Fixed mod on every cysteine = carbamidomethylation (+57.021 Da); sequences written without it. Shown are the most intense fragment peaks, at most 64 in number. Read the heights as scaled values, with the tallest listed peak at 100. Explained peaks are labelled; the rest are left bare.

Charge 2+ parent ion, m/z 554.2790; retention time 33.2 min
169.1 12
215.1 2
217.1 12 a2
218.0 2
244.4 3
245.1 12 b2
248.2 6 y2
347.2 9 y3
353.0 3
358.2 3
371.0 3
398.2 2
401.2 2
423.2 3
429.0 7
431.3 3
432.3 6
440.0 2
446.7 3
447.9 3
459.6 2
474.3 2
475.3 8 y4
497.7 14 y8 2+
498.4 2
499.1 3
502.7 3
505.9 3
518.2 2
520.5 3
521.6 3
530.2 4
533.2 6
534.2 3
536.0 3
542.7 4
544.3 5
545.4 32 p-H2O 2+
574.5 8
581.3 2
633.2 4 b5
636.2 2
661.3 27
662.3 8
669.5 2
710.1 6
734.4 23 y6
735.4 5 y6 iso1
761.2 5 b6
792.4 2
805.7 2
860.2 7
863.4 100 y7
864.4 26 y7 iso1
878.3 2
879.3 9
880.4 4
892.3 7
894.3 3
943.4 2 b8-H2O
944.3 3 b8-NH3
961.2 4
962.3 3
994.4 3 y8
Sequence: LMECVQVTK
Match confidence: 99%
Runners-up: none in contention
Calculated monoisotopic mass: 1106.5464 Da | Mass error: -2.7 ppm | Share of listed intensity explained: 56%

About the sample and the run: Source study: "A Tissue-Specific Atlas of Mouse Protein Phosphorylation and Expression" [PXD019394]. The sample is from Mus musculus. Recorded for this sample: run type: fraction series; material: testis; extract: phosphopeptides, SCX-IMAC enrichment; fraction: 7. The protease used was trypsin. The instrument was LTQ Orbitrap, and the fragmentation method was CID. Fragments were measured at unit resolution, so match them within 0.5 m/z.